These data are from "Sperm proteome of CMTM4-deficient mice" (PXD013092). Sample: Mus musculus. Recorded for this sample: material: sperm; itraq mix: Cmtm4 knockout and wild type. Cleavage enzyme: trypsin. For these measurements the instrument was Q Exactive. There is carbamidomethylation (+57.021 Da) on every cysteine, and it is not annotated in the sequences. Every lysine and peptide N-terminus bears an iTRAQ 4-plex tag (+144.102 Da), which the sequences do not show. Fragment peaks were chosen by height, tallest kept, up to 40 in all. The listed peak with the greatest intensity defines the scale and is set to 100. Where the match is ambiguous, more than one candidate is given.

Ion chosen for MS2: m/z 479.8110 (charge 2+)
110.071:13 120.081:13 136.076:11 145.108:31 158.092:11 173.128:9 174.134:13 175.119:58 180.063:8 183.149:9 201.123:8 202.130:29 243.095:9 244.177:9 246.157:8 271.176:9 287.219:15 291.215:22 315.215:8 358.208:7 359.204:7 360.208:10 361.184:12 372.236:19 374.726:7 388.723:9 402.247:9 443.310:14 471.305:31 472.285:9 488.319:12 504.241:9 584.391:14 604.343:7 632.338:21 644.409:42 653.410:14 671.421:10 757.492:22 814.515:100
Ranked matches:
  GIGVLSIR (confidence 99%)
Modified residues: only the fixed ones; Chemical formula: C40[13C]3H79N12[15N]O11; Calculated mass: 957.6093 Da; Explained intensity: 55%; Cleavages seen: 7 of 7; Source protein: Coiled-coil domain-containing protein 81 (Ccdc81, Q9D5W4); Position in protein: 150-157; Observed mass: 957.607 Da; Order not shown by the fragments: none
What each peak is: 175.119 [y1] | 488.319 [y4] | 644.409 [y6] | 757.492 [y7] | 202.130 [b1] | 315.215 [b2] | 372.236 [b3] | 471.305 [b4] | 584.391 [b5] | 671.421 [b6] | 158.092 [y1-NH3] | 271.176 [y2-NH3] | 358.208 [y3-NH3] | 653.410 [b6-H2O] | 174.134 [a1] | 287.219 [a2] | 443.310 [a4] | 173.128 [internal LS-CO] | 201.123 [internal LS] | 145.108 [whole tag]